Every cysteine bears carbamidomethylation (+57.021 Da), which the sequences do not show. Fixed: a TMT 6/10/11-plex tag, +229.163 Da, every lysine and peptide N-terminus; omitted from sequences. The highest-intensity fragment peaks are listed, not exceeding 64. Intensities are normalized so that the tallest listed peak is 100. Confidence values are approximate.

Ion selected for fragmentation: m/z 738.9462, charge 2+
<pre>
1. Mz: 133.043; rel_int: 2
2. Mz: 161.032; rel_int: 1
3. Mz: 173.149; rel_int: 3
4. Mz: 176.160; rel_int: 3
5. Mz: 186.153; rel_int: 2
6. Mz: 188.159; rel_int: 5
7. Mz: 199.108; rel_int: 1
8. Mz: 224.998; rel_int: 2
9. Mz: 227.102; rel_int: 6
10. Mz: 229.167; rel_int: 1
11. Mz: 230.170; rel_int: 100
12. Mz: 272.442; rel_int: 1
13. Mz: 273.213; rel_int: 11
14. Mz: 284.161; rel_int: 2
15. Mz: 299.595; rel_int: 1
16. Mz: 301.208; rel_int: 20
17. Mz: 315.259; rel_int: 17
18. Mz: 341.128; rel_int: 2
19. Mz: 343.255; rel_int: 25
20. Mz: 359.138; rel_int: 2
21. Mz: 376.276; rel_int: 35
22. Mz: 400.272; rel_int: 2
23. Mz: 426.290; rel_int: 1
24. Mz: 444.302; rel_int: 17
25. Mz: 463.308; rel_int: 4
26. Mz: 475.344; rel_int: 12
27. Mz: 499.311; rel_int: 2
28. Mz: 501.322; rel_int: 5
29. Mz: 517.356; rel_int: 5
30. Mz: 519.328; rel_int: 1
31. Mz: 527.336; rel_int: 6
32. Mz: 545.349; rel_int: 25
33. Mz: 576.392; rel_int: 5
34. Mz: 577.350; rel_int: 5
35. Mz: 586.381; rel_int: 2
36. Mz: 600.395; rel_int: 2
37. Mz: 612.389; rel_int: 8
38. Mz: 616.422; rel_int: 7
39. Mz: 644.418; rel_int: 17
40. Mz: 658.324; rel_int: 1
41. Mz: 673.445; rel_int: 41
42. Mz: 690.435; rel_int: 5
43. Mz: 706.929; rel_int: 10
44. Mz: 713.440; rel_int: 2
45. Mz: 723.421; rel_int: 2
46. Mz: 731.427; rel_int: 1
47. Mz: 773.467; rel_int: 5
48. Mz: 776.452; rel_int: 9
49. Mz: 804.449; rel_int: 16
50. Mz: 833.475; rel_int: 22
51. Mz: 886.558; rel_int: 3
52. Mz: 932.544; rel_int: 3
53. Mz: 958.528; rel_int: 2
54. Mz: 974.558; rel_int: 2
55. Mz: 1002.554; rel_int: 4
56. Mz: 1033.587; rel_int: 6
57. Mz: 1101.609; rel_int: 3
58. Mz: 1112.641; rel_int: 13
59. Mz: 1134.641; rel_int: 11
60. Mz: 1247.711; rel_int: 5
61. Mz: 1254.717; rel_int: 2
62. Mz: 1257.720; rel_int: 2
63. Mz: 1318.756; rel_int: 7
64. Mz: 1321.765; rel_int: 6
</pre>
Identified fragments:
133.043  Imm-C(cam)
199.108  PT internal
230.170  cleaved tag
315.259  a1
341.128  CPT-18 internal
343.255  b1
359.138  CPT internal
376.276  y1
426.290  b2-18
444.302  b2
475.344  y2
517.356  a3
527.336  b3-18
545.349  b3
576.392  y3
616.422  a4
644.418  b4
673.445  y4
776.452  a5
804.449  b5
833.475  y5
932.544  y6
974.558  a7
1002.554  b7
1033.587  y7
1101.609  b8
1134.641  y8
Suggested sequence: LTTVCPTVK (prob. 99%)
PTMs: only the fixed ones
Molecular formula: C60[13C]8H119N13[15N]2O18S
Explained intensity: 72%
Backbone bonds with an ion: 8 of 8
Protein: Tyrosine-protein kinase Yes (YES1, P07947)
Protein's organism: Homo sapiens
Neutral mass: 1475.878 Da
Stretches of unproven order: none

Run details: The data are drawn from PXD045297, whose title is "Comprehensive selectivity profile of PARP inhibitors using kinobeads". The specimen is from Homo sapiens. Kinobeads competition pull-down with PARP inhibitors (olaparib, talazoparib, niraparib) in a lysate mix of human cell lines and placenta, in a 9-point dose-response with TMT quantification. The aim is to find kinase off-targets of each inhibitor. Conditions of this sample: material: lysate mix of HEK293, K-562, HepG2 cells and placenta; method: kinobeads pull-down, TMT labelled. Proteins were proteolysed with trypsin.